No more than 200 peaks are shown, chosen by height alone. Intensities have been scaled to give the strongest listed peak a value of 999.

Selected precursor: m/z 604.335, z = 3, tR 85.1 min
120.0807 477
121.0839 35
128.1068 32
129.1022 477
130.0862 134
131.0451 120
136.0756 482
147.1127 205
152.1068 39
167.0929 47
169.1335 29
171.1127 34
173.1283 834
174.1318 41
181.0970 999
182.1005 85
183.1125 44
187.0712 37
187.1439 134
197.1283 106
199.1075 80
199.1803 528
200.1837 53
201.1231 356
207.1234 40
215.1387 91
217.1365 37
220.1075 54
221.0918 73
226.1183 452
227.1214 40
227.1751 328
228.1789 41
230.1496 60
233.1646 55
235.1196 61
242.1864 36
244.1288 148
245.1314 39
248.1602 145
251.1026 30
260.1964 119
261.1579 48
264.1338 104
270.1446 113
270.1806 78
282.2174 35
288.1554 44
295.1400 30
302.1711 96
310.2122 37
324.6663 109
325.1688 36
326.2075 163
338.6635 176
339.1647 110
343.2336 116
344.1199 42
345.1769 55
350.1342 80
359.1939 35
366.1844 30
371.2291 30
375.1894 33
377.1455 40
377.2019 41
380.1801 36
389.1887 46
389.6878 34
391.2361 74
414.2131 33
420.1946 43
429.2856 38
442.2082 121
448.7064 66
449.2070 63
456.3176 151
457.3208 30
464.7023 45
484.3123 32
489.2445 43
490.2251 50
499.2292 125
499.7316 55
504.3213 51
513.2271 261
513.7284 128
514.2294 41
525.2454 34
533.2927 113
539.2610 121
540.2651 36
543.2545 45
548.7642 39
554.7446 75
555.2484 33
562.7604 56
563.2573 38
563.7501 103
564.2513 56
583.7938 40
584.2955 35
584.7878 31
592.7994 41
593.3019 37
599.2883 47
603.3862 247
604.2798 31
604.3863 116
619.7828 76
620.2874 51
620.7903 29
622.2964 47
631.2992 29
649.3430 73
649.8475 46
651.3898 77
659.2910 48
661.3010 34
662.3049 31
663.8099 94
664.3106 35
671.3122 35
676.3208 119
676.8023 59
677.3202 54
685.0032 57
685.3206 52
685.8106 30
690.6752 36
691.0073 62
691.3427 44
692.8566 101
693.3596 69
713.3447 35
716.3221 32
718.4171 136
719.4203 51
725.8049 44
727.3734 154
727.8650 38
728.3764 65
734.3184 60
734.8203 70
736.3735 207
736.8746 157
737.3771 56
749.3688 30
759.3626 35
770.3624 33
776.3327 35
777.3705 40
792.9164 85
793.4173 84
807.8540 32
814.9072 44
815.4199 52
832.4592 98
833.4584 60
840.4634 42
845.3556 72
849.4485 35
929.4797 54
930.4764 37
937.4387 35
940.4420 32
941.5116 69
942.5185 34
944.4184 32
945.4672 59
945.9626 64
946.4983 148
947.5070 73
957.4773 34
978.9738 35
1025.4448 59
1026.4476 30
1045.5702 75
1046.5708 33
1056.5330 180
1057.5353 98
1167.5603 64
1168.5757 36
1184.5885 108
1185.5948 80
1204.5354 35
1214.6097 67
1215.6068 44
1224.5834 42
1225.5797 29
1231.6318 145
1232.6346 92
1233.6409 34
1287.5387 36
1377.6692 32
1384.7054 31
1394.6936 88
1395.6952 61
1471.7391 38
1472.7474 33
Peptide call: ILISSLQDTLH(cam)GVETK
Est. probability: 0.75
Alternative assignments: none close
Neutral mass: 1809.983 Da
Ions assigned:
199.1803,a2
129.1022,y1-H2O
227.1751,b2
736.3735,y13^2+
147.1127,y1
1056.5330,y9
736.8746,y13^2+ M+1
727.3734,y6
248.1602,y2
130.0862,y1-NH3
270.1446,int(ISS-H2O)
533.2927,y5
1184.5885,y10
692.8566,y12^2+
1057.5353,y9 M+1
792.9164,y14^2+
793.4173,y14^2+ M+1
1185.5948,y10 M+1
649.3430,y11^2+
693.3596,y12^2+ M+1
941.5116,y8
728.3764,y6 M+1
1167.5603,y10-NH3
230.1496,y2-H2O
737.3771,y13^2+ M+2
200.1837,a2 M+1
649.8475,y11^2+ M+1
288.1554,int(ISS)
840.4634,y7
592.7994,y10^2+
228.1789,b2 M+1
377.2019,y3
583.7938,y10-H2O^2+
727.8650,y13-NH3^2+
1471.7391,y13
593.3019,y10^2+ M+1
584.2955,y10-H2O^2+ M+1
359.1939,y3-H2O
942.5185,y8 M+1
1472.7474,y13 M+1
1384.7054,y12

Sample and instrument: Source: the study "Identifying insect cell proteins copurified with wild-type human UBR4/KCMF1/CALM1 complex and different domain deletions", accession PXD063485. The sample comes from Trichoplusia ni. Cleavage enzyme: trypsin. Which instrument and fragmentation? Orbitrap Exploris 480 and HCD.